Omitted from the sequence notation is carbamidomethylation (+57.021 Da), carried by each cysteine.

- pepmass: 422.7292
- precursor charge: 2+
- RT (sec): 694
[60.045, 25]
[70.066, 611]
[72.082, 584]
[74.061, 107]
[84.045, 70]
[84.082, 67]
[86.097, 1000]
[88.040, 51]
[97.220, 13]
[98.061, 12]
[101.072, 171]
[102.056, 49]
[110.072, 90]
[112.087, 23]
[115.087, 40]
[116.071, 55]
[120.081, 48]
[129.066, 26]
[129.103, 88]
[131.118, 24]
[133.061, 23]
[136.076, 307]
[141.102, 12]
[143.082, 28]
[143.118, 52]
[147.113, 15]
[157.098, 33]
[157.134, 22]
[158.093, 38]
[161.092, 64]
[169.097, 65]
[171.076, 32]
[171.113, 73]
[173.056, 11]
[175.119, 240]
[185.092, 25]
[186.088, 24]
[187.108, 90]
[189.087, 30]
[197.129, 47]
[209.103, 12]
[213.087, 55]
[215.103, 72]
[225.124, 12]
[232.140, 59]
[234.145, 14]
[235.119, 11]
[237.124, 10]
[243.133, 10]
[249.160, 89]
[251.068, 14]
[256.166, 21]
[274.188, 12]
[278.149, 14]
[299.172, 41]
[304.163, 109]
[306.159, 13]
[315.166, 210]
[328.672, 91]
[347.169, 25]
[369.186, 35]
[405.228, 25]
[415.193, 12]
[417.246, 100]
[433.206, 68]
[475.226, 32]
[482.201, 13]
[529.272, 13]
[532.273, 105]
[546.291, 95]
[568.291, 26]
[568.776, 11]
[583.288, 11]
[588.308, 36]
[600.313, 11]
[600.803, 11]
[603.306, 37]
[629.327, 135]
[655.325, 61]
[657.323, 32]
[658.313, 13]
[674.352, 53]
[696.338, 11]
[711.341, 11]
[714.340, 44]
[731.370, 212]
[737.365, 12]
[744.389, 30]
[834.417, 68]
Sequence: LGQLEER (confident)
Mods: none
Error: -1.4 ppm
Explained intensity: 37%
Source protein: Tetratricopeptide repeat protein (MXAN_0032, Q1DGA8)
Position in protein: 144-150
Residues whose order the peaks leave open: none
Assignments: imm(L/I) 86.10, y1 175.12, y6 731.37, imm(Q) 101.07, y2 304.16, y4 546.29, y5-H2O^2 328.67, b2 171.11, imm(E-H2O) 84.05, y3 433.21, y5 674.35, a2 143.12, imm(E) 102.06, y6-NH3 714.34, b3 299.17, y1-NH3 158.09, y5-NH3 657.32, imm(R-NH3) 112.09, y3-H2O 415.19

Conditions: Organism: Myxococcus xanthus DK 1622. Recorded for this sample: strain: DK1622 derivative. Cleaved with trypsin. Run on Q Exactive.